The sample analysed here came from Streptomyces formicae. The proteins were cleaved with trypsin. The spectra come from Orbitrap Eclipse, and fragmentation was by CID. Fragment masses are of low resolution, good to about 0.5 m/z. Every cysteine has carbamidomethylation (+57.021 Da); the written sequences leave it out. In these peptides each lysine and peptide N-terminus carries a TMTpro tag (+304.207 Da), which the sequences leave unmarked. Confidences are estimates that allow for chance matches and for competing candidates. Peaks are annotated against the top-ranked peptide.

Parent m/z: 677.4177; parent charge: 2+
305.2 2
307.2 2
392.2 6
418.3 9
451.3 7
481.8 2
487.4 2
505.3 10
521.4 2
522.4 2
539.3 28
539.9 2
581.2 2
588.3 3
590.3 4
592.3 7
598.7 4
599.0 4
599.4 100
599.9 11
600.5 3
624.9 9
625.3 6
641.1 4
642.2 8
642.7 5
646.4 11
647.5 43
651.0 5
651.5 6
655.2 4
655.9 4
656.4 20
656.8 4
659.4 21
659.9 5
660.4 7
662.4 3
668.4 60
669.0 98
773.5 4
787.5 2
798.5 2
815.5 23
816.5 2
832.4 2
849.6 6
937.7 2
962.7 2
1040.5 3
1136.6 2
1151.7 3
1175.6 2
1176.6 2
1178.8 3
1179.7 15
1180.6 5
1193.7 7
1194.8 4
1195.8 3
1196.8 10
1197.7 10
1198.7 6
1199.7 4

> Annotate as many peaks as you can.
m/z 539.3: y5
m/z 849.6: y8
m/z 962.7: y9
m/z 392.2: b1
m/z 505.3: b2
m/z 659.4: b4
m/z 815.5: b5
m/z 1179.7: b9
m/z 487.4: b2-H2O
m/z 798.5: b5-NH3
m/z 787.5: a5
m/z 1151.7: a9
m/z 668.4: prec-H2O^2
m/z 816.5: b5+i
m/z 1180.6: b9+i

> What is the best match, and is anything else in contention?
SLPGRPPGIR, 99%

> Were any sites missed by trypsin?
Missed cleavages: none.

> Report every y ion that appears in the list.
y5, y8 and y9.

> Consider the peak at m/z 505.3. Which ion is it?
Identity of m/z 505.3: b2 - the first 2 residues (SL), charge 1+.

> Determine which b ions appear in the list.
b1, b2, b4, b5 and b9.